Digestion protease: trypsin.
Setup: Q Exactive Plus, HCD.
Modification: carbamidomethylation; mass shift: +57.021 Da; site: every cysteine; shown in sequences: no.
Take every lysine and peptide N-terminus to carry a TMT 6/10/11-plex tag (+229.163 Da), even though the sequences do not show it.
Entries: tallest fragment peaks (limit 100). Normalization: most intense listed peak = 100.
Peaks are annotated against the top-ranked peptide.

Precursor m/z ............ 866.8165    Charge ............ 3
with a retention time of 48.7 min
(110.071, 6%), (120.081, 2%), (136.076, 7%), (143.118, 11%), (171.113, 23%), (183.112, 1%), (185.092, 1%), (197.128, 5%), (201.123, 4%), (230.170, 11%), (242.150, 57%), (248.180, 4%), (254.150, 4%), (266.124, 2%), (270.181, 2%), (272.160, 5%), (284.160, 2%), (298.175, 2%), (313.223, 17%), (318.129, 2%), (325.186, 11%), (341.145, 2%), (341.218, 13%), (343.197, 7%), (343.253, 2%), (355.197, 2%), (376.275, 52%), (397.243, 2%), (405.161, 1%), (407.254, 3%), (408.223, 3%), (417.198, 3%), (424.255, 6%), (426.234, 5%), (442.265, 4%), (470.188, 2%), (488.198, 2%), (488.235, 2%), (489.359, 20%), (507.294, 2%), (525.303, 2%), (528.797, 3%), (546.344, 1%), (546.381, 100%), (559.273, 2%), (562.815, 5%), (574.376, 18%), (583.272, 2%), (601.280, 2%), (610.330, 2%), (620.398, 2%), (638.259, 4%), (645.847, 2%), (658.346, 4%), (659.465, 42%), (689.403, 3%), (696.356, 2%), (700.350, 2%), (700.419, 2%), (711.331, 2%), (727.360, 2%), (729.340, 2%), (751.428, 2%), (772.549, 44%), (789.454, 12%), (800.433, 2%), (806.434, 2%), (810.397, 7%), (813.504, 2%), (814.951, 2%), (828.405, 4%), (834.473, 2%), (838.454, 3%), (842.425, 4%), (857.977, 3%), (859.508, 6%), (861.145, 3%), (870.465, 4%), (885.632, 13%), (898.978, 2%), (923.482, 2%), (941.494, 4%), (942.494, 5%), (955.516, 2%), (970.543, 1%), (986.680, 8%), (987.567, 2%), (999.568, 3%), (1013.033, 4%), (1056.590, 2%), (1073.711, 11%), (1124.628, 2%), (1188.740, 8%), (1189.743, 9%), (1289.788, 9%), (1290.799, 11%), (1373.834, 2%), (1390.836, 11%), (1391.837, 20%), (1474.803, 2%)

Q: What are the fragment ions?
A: 376.275 y1 +K | 574.376 y3 +PT | 689.403 y4 +D | 859.508 y6 +GI | 987.567 y7 +Q | 1124.628 y8 +H | 562.815 y8²⁺ | 800.433 y13²⁺ | 700.419 b5 | 813.504 b6 +I | 999.568 b8 +AD | 1056.590 b9 +G | 1474.803 b13 | 806.434 b14²⁺ +H | 870.465 b15²⁺ +Q | 898.978 b16²⁺ +G | 955.516 b17²⁺ +I | 1013.033 b18²⁺ +D | 970.543 y7-NH3 | 941.494 y16-NH3²⁺ | 861.145 prec-NH3³⁺ | 110.071 imm(H) | 136.076 imm(Y) | 230.170 tag ion

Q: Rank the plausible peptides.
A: ATANLIADGYALAHQGIDPTK
Estimated probability: 0.99

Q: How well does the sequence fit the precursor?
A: With a calculated m/z of 866.8146, the error comes to +2.2 ppm.

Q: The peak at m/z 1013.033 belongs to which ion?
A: The peak at m/z 1013.033 is assigned to b18²⁺, which represents the first 18 residues (ATANLIADGYALAHQGID), charge 2+.

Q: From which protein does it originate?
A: Diguanylate phosphodiesterase (DQK91_12630, A0A6P1ZHB6), residues 37 to 57.